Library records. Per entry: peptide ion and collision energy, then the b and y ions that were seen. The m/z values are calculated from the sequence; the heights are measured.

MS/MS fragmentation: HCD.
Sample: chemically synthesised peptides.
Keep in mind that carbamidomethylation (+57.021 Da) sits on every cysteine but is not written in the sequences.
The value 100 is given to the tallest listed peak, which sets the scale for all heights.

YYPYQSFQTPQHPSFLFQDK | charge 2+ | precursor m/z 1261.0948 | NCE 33
147.113 7 y1
262.140 21 y2
327.134 17 b2
424.187 11 b3
537.267 29 y4
650.351 13 y5
981.504 100 y8
1098.031 18 y18²⁺
1118.563 17 y9
1343.674 70 y11
1444.722 20 y12
1806.881 16 y15

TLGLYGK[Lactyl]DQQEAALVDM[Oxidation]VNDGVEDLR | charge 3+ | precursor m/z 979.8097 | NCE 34
175.119 33 y1
215.139 23 b2
272.160 26 b3
288.203 100 y2
385.245 12 b4
403.226 11 b7²⁺
403.230 11 y3
532.273 10 y4
548.308 8 b5
588.798 8 b10²⁺
653.320 9 b11²⁺
688.362 57 y6
803.389 10 y7
805.445 12 b7
917.432 47 y8
920.472 8 b8
1016.501 17 y9
1048.531 7 b9
1163.536 5 y10
1176.589 5 b10
1278.563 14 y11
1305.632 7 b11
1377.631 10 y12
1447.706 5 b13

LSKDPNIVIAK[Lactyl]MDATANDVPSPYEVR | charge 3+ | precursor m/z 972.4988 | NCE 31
175.119 26 y1
201.123 5 b2
271.153 8 b5²⁺
274.187 7 y2
329.218 3 b3
403.230 6 y3
424.219 3 y7²⁺
444.245 27 b4
473.753 1 y8²⁺
526.311 13 b10²⁺
626.369 3 b11²⁺
655.341 9 b6
663.346 12 y5
674.331 5 y12²⁺
749.403 2 b13²⁺
750.378 4 y6
768.425 9 b7
847.431 100 y7
867.493 15 b8
946.499 16 y8
980.578 5 b9
1051.615 12 b10
1061.526 3 y9
1131.078 2 y20²⁺
1175.569 18 y10
1188.099 2 y21²⁺
1246.606 5 y11
1251.731 2 b11
1347.654 7 y12
1401.703 1 y25²⁺
1533.718 2 y14
1568.835 1 b14
1664.758 1 y15
1669.883 1 b15
1740.920 2 b16

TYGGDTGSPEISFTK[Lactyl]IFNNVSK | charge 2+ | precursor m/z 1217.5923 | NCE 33
147.113 18 y1
234.145 42 y2
265.118 34 b2
322.140 15 b3
333.213 17 y3
447.256 23 y4
494.188 24 b5
561.299 50 y5
708.367 100 y6
821.452 62 y7
1021.568 39 y8
1122.615 41 y9
1269.684 22 y10
1356.716 73 y11
1469.800 26 y12
1695.895 61 y14

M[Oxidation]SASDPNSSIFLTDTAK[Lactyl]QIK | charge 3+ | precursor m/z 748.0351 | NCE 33
147.113 95 y1
235.075 24 b2
260.197 17 y2
388.255 14 y3
393.144 11 b4
508.171 32 b5
588.372 39 y4
659.409 22 y5
719.266 13 b7
760.456 44 y6
875.483 63 y7
893.331 19 b9
976.531 100 y8
1006.415 26 b10
1089.615 38 y9
1153.483 10 b11
1236.683 30 y10
1266.567 11 b12

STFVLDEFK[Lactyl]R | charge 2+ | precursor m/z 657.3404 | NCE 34
175.119 78 y1
189.087 9 b2
336.155 19 b3
375.235 3 y2
435.224 7 b4
522.303 13 y3
651.346 33 y4
766.373 58 y5
879.457 100 y6
978.525 45 y7
1125.594 22 y8

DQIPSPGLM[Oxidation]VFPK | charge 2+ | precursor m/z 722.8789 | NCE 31
147.113 10 y1
244.093 100 b2
244.166 7 y2
357.177 10 b3
391.234 2 y3
452.752 16 y8²⁺
454.230 1 b4
490.302 1 y4
496.268 4 y9²⁺
541.262 1 b5
544.794 6 y10²⁺
601.336 2 y11²⁺
637.338 4 y5
665.365 1 y12²⁺
750.422 1 y6
904.496 11 y8
955.455 1 b9
991.528 5 y9
1088.581 25 y10
1201.665 1 y11
1298.645 1 b12

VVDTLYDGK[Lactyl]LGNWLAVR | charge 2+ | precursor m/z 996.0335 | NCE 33
175.119 41 y1
199.144 32 b2
274.187 13 y2
314.171 23 b3
345.224 28 y3
415.219 30 b4
458.309 19 y4
528.303 8 b5
644.388 11 y5
758.431 9 y6
815.452 70 y7
863.415 3 b8
928.536 61 y8
1063.531 3 b9
1128.652 15 y9
1185.674 80 y10
1300.701 79 y11
1463.764 100 y12
1576.848 13 y13
1677.896 6 y14
1792.923 7 y15

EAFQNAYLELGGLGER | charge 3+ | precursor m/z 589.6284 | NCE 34
175.119 100 y1
201.087 55 b2
361.183 9 y3
474.267 12 y4
531.289 12 y5
588.310 28 y6
590.257 67 b5
701.394 38 y7
830.437 29 y8
943.521 31 y9

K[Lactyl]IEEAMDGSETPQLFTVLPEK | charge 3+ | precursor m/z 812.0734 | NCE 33
147.113 18 y1
276.155 6 y2
314.207 26 b2
373.208 100 y3
443.250 14 b3
445.202 3 b7²⁺
486.292 32 y4
572.293 10 b4
585.361 7 y5
586.340 18 y10²⁺
643.330 23 b5
686.408 27 y6
773.412 6 y14²⁺
774.370 12 b6
833.477 31 y7
889.397 10 b7
946.419 3 b8
946.561 25 y8
1033.451 6 b9
1074.619 10 y9
1162.493 5 b10
1171.672 50 y10
1263.541 5 b11
1272.720 6 y11

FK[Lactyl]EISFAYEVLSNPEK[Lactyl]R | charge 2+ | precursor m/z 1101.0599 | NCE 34
175.119 86 y1
348.192 92 b2
375.235 29 y2
477.234 100 b3
590.318 9 b4
601.330 51 y4
715.373 25 y5
802.405 61 y6
824.419 11 b6
915.489 55 y7
1014.558 93 y8
1143.600 38 y9
1306.664 81 y10
1377.701 78 y11
1524.769 40 y12
1611.801 69 y13
1724.885 26 y14
1853.928 18 y15

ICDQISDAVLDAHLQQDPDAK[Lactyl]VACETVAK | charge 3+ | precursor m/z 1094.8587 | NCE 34
147.113 65 y1
218.150 73 y2
418.266 100 y4
1505.227 51 y27²⁺